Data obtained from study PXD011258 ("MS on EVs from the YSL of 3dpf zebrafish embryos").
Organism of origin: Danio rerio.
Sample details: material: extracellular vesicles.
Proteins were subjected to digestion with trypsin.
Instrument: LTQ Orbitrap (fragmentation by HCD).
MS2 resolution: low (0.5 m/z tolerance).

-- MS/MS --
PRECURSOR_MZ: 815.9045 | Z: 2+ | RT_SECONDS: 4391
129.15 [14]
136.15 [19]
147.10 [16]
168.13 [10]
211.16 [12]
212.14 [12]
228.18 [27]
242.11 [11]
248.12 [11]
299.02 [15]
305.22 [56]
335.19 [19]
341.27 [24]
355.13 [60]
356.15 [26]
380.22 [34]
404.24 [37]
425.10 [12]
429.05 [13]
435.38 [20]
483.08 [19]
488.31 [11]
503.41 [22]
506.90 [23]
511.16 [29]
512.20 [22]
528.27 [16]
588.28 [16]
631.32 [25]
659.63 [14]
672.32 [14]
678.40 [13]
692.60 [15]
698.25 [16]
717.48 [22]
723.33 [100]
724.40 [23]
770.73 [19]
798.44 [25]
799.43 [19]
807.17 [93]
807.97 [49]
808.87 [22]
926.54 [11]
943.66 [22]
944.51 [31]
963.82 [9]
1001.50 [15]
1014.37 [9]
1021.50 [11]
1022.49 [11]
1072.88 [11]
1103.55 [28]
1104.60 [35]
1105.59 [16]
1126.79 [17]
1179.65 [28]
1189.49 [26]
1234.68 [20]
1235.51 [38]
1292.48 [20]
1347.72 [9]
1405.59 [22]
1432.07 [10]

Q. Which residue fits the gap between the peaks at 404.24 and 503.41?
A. The separation is 99.17, consistent with valine (V) at residue mass 99.07.

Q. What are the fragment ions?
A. y1 +K (147.10), y2 +T (248.12), y3 +G (305.22), y4 +V (404.24), y5 +V (503.41), y6 +Q (631.32), y9 +ALQ (943.66), y10 +C(+57.02) (1103.55), y11 +M (1234.68), y13 2+ +PN (723.33), b5 (528.27), y1-H2O (129.15), y9-NH3 (926.54), b2-H2O (168.13), b5-NH3 (511.16), y7 2+ or b4-NH3 (380.22), p-H2O 2+ (807.17)

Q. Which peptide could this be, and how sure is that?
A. QGPNMC(+57.02)ALQQVVGTK
Confidence: 0.99